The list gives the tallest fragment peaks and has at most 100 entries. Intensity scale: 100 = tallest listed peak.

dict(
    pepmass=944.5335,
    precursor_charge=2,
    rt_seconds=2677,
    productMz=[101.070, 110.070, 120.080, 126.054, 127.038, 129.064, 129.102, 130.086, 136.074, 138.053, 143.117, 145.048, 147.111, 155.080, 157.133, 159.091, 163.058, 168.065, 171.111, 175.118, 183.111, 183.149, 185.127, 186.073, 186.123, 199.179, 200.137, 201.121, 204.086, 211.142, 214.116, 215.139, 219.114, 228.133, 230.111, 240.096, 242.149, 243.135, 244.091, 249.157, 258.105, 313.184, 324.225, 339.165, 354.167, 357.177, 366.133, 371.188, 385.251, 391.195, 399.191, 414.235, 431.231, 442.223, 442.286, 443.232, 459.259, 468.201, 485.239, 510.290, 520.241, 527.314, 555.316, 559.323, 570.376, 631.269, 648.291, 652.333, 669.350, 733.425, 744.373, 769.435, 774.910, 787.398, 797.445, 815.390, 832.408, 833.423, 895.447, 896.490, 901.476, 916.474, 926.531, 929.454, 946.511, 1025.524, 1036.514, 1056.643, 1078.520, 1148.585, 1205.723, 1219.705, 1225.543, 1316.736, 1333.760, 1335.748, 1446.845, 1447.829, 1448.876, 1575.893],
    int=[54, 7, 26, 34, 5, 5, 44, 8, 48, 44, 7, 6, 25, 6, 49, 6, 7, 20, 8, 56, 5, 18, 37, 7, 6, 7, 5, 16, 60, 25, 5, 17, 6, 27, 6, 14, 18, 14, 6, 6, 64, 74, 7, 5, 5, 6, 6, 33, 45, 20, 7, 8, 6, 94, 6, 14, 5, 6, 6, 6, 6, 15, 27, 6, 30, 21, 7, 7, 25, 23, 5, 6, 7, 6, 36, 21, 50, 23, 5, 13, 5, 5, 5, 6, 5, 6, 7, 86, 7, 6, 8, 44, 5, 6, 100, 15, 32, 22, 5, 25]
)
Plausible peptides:
#1 AIQELNYIPLYGKPIR (near certain)
Precursor mass error: -5.0 ppm
Intensity explained: 62%
Source protein: Polyadenylate-binding protein 2 (PAB2, P42731)
Position in protein: 93-108
Taxon: Arabidopsis thaliana
Interpreted peaks: y1 at 175.12, y3 at 385.25, y5 at 570.38, y6 at 733.43, y9 at 1056.64, y10 at 1219.71, y11 at 1333.76, y12 at 1446.85, y13 at 1575.89, b2 at 185.13, b3 at 313.18, b4 at 442.22, b5 at 555.32, b6 at 669.35, b7 at 832.41, y8-NH3 at 926.53, y11-NH3 at 1316.74, b6-NH3 at 652.33, b7-NH3 at 815.39, b9-NH3 at 1025.52, a2 at 157.13, a5 at 527.31, int(IP-CO) at 183.15, int(GK) at 186.12, int(LN-CO) at 200.14, int(IP) at 211.14, int(LN) at 228.13, int(QE-CO) at 230.11, int(QE-H2O) at 240.10, int(IQ) at 242.15, int(QE) at 258.11, int(IPL) at 324.23, int(IQE) at 371.19, int(LNY) at 391.20, int(PLYGK) at 559.32, Imm-Q at 101.07, Imm-Y at 136.07

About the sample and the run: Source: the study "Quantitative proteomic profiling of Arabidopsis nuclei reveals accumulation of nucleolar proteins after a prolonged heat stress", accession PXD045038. Taxon: Arabidopsis thaliana. Recorded for this sample: strain: Col-0; material: seedling nuclei; time: 15-day-old seedlings; medium: MS medium with 1% sucrose; extract: nuclear protein extract. Enzymatic digestion was performed using trypsin. Instrument: Q Exactive Plus.